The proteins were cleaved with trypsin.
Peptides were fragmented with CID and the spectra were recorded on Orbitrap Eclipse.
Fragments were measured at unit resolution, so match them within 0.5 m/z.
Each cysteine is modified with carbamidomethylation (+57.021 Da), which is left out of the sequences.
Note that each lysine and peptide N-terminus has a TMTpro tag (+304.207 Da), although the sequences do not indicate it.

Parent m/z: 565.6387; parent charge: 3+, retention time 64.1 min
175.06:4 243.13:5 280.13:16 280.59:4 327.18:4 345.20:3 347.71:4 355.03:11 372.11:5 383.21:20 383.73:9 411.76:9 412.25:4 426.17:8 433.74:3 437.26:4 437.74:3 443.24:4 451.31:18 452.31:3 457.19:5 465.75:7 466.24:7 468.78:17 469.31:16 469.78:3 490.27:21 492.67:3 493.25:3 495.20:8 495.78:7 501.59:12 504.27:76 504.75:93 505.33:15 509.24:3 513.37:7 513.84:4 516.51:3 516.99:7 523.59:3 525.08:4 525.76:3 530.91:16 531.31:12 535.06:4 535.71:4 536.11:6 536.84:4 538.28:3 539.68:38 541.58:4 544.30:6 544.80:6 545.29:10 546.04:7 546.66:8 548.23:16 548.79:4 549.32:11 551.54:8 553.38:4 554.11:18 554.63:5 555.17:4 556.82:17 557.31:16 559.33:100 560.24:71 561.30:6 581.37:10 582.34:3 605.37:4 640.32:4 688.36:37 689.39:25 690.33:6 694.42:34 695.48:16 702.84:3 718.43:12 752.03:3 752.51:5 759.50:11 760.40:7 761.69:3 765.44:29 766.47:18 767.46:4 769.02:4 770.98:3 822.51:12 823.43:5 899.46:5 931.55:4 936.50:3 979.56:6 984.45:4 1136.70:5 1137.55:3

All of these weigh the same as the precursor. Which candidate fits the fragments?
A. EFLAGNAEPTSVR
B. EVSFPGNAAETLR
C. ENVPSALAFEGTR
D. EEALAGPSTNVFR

Candidate A: EFLAGNAEPTSVR.

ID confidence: 0.99
Matched peaks: 175.06 = y1; 559.33 = y5; 280.13 = y5²⁺; 688.36 = y6; 759.50 = y7; 437.26 = y8²⁺; 465.75 = y9²⁺; 501.59 = y10²⁺; 581.37 = b2; 694.42 = b3; 765.44 = b4; 383.21 = b4²⁺; 822.51 = b5; 411.76 = b5²⁺; 936.50 = b6; 468.78 = b6²⁺; 504.75 = b7²⁺; 1136.70 = b8; 553.38 = a2; 582.34 = b2 iso1; 695.48 = b3 iso1; 766.47 = b4 iso1; 823.43 = b5 iso1; 1137.55 = b8 iso1